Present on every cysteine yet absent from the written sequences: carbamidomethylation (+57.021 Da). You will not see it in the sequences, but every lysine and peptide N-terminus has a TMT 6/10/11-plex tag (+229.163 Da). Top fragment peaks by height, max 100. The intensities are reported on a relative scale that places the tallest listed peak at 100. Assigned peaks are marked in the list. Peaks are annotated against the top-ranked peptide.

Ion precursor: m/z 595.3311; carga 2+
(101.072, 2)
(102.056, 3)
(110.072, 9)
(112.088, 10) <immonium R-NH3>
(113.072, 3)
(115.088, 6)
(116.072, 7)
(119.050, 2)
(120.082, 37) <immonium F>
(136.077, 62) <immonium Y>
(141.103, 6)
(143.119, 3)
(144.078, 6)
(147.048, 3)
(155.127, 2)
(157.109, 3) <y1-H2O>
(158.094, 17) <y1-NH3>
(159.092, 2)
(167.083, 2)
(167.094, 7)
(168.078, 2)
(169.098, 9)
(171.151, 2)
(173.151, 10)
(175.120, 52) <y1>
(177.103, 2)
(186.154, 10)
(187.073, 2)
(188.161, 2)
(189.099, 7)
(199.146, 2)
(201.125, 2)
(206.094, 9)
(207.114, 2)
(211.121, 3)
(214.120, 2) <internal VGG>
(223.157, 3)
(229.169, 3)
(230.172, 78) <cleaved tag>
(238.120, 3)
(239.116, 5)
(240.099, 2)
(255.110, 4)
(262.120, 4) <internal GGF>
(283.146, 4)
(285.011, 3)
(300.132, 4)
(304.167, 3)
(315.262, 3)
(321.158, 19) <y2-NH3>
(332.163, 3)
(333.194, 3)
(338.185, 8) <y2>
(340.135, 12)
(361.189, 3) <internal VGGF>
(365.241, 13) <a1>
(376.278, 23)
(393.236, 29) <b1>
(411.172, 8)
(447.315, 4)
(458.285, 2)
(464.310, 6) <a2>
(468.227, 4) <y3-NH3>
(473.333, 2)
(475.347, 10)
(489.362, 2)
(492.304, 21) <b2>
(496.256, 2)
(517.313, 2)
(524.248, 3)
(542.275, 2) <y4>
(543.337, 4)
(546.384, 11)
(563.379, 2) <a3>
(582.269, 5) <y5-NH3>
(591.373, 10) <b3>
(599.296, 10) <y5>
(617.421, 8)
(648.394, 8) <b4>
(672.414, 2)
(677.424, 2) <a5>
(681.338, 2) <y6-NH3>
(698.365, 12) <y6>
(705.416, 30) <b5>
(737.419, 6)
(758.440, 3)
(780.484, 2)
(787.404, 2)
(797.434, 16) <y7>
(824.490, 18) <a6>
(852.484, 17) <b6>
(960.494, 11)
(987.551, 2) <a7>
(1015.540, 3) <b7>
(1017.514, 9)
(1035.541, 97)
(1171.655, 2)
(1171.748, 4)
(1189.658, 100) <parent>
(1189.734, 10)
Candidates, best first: {"YVVGGFYR": "99%"}
Elemental formula: C55[13C]4H85N12[15N]O13; Theoretical neutral mass: 1188.6494 Da; Bond coverage: 7 of 7; From protein: Gamma-glutamate-cysteine ligase (gshA, Q0KEU8); Protein positions: 354-361; Neutral mass: 1188.648 Da

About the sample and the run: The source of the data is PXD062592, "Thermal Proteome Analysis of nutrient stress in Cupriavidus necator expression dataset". The biological material was derived from Cupriavidus necator H16. Recorded for this sample: strain: H16; material: cells. Proteolysis was carried out with trypsin. Run on Q Exactive. Fragment peaks have been charge-reduced to 1+ wherever their charge could be determined.